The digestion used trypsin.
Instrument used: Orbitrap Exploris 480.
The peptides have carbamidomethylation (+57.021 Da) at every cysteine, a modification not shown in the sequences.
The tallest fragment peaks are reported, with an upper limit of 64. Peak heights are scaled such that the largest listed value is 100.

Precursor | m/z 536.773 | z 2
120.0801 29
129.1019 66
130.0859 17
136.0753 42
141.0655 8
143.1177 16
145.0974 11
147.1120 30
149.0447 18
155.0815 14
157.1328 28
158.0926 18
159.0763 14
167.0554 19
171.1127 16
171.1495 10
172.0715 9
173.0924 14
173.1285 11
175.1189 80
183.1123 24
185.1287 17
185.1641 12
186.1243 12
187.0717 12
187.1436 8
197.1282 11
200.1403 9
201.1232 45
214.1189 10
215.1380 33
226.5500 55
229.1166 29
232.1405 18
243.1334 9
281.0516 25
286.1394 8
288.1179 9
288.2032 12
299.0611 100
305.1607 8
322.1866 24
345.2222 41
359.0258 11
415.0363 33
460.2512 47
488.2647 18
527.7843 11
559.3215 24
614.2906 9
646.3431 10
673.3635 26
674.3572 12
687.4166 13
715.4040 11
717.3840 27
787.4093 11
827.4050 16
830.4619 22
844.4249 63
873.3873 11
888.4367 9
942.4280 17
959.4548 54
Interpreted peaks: 175.1189 y1, 232.1405 y2, 345.2222 y3, 559.3215 y5, 673.3635 y6, 787.4093 y7, 844.4249 y8, 959.4548 y9, 229.1166 b2, 286.1394 b3, 158.0926 y1-NH3, 827.4050 y8-NH3, 942.4280 y9-NH3, 201.1232 a2
Rank 1: LDGNNAE(me)LGR (prob. 90%)
Modifications: methylation on E7 | Theoretical neutral mass: 1071.5309 Da | Backbone bonds with an ion: 8 of 9 | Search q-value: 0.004 | Residues the ladder does not order: A6-E7